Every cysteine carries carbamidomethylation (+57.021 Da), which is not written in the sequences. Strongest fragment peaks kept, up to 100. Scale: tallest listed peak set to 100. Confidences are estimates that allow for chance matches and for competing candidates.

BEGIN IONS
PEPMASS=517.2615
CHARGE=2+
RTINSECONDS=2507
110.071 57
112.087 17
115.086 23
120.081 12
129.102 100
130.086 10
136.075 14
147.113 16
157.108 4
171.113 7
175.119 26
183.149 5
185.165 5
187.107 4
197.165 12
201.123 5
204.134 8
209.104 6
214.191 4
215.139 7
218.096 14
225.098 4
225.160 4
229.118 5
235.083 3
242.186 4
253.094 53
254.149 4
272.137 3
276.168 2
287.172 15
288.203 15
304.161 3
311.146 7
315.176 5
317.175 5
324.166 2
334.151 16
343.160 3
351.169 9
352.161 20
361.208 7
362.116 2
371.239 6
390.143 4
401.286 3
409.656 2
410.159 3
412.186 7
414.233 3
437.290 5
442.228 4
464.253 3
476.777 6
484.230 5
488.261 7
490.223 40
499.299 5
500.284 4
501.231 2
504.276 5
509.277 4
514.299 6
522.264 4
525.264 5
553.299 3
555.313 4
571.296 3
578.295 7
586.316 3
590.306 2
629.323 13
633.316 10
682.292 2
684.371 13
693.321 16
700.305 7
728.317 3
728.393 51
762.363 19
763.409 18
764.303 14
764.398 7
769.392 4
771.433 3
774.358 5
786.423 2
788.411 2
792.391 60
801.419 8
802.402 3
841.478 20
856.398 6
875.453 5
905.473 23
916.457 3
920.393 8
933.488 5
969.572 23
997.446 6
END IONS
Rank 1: GTIEEVETR (0.90)
Mods: none; Calculated mass: 1032.5088 Da; Mass error: -0.3 ppm; Explained intensity: 10%; Bond coverage: 7 of 8; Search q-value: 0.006; Neutral mass: 1032.508 Da; Residues the ladder does not order: G1-T2
Labelled peaks: y1+ = 175.119 | y6+ = 762.363 | imm. R-NH3 = 112.087 | b6+ = 629.323 | y5+ = 633.316 | y7+ = 875.453 | y4+ = 504.276 | y1-H2O+ = 157.108 | b3-H2O+ = 254.149 | y2+ = 276.168
Another precursor seems to contribute: KIVDNLM(+15.99)GK, charge 2, m/z 517.29; its peaks: y1+ = 147.113 | y2+ = 204.134 | b2+ = 242.186 | y3+ = 351.169 | y4+ = 464.253 | y5+ = 578.295 | y6+ = 693.321 | y7+ = 792.391 | y8+ = 905.473

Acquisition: Protease for the digest: trypsin. Run on Orbitrap Exploris 480.